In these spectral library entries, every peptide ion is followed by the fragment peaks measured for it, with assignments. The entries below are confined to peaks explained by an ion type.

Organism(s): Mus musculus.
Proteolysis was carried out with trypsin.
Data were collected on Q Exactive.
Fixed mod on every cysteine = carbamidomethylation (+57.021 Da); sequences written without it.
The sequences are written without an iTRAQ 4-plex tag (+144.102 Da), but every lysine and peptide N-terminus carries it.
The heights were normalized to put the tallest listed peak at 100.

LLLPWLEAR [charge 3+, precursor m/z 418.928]
m=112.087 h=3 [immonium R-NH3]
m=145.108 h=24 [tag ion]
m=158.092 h=31 [y1-NH3]
m=159.091 h=51 [immonium W]
m=175.119 h=60 [y1]
m=215.138 h=12 [int. LE-CO]
m=229.129 h=25 [y2-NH3]
m=230.198 h=12 [a1]
m=243.134 h=12 [int. LE]
m=246.156 h=94 [y2]
m=256.143 h=12 [int. PW-CO]
m=258.193 h=49 [b1]
m=272.175 h=8 [int. WL-CO]
m=284.139 h=16 [int. PW]
m=300.170 h=5 [int. WL]
m=343.281 h=7 [a2]
m=357.187 h=13 [y3-H2O]
m=358.171 h=5 [y3-NH3]
m=371.277 h=100 [b2]
m=375.198 h=65 [y3]
m=456.366 h=31 [a3]
m=470.271 h=3 [y4-H2O]
m=471.256 h=3 [y4-NH3]
m=484.361 h=89 [b3]
m=488.282 h=80 [y4]
m=674.362 h=35 [y5]
m=771.415 h=6 [y6]
Estimated confidence: firm, 99%

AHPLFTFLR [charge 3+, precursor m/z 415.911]
m=110.071 h=42 [immonium H]
m=120.081 h=89 [immonium F]
m=145.108 h=19 [tag ion]
m=158.092 h=21 [y1-NH3]
m=175.119 h=100 [y1]
m=183.149 h=62 [int. PL-CO]
m=211.144 h=10 [int. PL]
m=216.146 h=20 [b1]
m=221.128 h=23 [int. FT-CO]
m=225.632 h=16 [b3^2]
m=231.113 h=11 [int. FT-H2O]
m=233.164 h=15 [int. LF-CO]
m=235.119 h=8 [int. HP]
m=249.123 h=23 [int. FT]
m=261.159 h=12 [int. LF]
m=271.176 h=35 [y2-NH3]
m=288.202 h=23 [y2]
m=325.211 h=23 [a2]
m=353.205 h=87 [b2]
m=418.244 h=13 [y3-NH3]
m=435.271 h=18 [y3]
m=536.319 h=45 [y4]
m=563.341 h=10 [b4]
m=683.388 h=67 [y5]
m=796.472 h=19 [y6]
Estimated confidence: firm, 99%

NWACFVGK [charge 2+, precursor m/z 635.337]
m=120.081 h=27 [immonium F]
m=133.043 h=9 [immonium C(cam)]
m=145.108 h=68 [tag ion]
m=159.092 h=12 [immonium W]
m=231.157 h=9 [a1]
m=259.152 h=53 [b1]
m=291.215 h=82 [y1]
m=348.236 h=100 [y2]
m=445.231 h=20 [b2]
m=447.304 h=48 [y3]
m=516.268 h=25 [b3]
m=594.374 h=37 [y4]
m=676.299 h=15 [b4]
m=754.404 h=49 [y5]
m=823.370 h=10 [b5]
m=825.442 h=42 [y6]
m=1011.524 h=25 [y7]
Estimated confidence: firm, 99%

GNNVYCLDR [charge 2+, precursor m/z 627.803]
m=112.087 h=8 [immonium R-NH3]
m=133.043 h=10 [immonium C(cam)]
m=136.076 h=22 [immonium Y]
m=145.109 h=13 [tag ion]
m=158.092 h=16 [y1-NH3]
m=174.135 h=16 [a1]
m=175.119 h=100 [y1]
m=202.130 h=19 [b1]
m=273.119 h=12 [y2-NH3]
m=288.178 h=9 [a2]
m=290.146 h=6 [y2]
m=316.173 h=19 [b2]
m=324.101 h=13 [int. YC]
m=328.161 h=4 [int. NNV]
m=386.204 h=7 [y3-NH3]
m=389.148 h=5 [int. CLD]
m=402.220 h=12 [a3]
m=403.230 h=7 [y3]
m=430.216 h=68 [b3]
m=501.290 h=21 [a4]
m=512.258 h=4 [b4-NH3]
m=529.284 h=40 [b4]
m=546.234 h=9 [y4-NH3]
m=563.260 h=12 [y4]
m=619.291 h=13 [parent-NH3^2]
m=692.349 h=15 [b5]
m=709.299 h=5 [y5-NH3]
m=726.324 h=31 [y5]
m=825.393 h=14 [y6]
m=852.378 h=4 [b6]
m=922.407 h=4 [y7-NH3]
m=939.435 h=11 [y7]
m=1036.455 h=4 [y8-NH3]
m=1053.477 h=15 [y8]
Estimated confidence: firm, 99%